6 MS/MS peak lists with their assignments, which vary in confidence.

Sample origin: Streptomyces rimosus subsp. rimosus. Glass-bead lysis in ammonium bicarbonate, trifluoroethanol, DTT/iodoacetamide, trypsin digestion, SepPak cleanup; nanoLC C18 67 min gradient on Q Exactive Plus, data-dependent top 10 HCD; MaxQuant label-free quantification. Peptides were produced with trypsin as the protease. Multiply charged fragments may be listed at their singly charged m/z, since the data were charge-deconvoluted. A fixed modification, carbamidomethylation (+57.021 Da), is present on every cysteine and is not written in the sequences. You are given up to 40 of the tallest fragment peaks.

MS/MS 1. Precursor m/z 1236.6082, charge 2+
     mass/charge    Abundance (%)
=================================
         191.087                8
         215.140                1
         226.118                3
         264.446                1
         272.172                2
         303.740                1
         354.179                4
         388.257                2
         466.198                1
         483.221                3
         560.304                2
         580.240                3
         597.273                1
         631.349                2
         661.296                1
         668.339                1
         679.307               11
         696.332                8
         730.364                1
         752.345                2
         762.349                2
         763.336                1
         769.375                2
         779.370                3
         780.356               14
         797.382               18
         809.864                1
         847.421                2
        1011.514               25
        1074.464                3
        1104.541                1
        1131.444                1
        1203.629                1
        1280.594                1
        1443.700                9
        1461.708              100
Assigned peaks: none
Candidates: no confident match

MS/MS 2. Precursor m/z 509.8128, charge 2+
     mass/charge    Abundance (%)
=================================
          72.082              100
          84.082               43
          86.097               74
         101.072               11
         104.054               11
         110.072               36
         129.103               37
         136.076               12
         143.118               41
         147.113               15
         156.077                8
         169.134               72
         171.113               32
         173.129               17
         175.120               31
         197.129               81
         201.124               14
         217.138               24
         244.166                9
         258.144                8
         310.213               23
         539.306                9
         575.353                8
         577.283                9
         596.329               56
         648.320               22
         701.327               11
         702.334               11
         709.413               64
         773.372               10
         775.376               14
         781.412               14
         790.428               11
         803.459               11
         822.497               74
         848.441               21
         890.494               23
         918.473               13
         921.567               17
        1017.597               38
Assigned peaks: none
Candidates: unassigned

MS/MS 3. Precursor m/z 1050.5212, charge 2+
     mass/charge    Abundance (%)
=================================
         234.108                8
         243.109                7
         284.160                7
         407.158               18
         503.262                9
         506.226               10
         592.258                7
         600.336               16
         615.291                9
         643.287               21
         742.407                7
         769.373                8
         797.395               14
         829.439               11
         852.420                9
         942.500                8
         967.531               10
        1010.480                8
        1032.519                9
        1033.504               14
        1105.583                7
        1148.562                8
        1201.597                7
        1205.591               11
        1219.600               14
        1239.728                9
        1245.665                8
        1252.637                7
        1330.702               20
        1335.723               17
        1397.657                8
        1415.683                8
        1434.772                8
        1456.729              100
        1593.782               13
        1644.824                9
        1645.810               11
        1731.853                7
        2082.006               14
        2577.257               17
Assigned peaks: [(1252.637, "y11"), (1397.657, "b14"), (1731.853, "y16")]
Candidates:
#1 ALSPDGGHLLYTDGNTEALR [tentative, 60%]
#2 another sequence or form [tentative, 40%]

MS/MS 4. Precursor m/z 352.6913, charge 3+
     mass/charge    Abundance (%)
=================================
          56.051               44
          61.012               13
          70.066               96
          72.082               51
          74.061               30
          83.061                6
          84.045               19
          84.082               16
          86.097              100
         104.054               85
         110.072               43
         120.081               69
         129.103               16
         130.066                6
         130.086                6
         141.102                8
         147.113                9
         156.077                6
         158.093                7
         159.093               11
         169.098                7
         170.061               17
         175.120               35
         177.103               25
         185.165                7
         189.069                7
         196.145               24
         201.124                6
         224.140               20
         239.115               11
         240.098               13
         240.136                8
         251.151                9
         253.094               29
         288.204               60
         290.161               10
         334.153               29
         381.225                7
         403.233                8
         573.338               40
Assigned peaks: none
Candidates: none found

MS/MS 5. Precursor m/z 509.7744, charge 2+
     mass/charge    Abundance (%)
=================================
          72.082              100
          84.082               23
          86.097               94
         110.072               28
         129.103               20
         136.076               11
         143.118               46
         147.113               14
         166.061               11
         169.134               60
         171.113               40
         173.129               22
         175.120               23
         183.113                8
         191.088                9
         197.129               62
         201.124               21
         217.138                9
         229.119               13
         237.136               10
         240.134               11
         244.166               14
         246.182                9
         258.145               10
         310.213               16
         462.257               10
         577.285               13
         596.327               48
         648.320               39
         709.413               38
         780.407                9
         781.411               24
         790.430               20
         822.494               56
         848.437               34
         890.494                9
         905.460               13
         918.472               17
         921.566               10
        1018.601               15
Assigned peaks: [(72.082, "imm. V"), (84.082, "imm. K-NH3"), (86.097, "imm. L/I"), (129.103, "y1-H2O"), (143.118, "a2"), (147.113, "y1"), (171.113, "b2"), (173.129, "internal SI-CO"), (183.113, "internal SI-H2O"), (201.124, "internal SI"), (229.119, "internal EV"), (240.134, "b3-H2O"), (246.182, "y2"), (258.145, "b3"), (462.257, "y4"), (577.285, "y5"), (648.320, "y6"), (848.437, "y8")]
Candidates:
#1 VASIADSEVK [good, 90%]

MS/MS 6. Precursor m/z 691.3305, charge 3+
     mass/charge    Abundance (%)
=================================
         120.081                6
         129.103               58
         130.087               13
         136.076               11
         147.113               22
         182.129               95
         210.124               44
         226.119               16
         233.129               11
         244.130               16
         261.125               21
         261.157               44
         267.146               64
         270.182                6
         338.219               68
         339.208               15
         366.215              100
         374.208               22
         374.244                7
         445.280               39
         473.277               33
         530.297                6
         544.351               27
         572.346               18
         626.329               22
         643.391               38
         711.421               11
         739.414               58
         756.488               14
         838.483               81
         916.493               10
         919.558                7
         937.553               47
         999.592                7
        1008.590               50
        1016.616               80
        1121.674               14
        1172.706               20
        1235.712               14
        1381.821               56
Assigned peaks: none
Candidates: unknown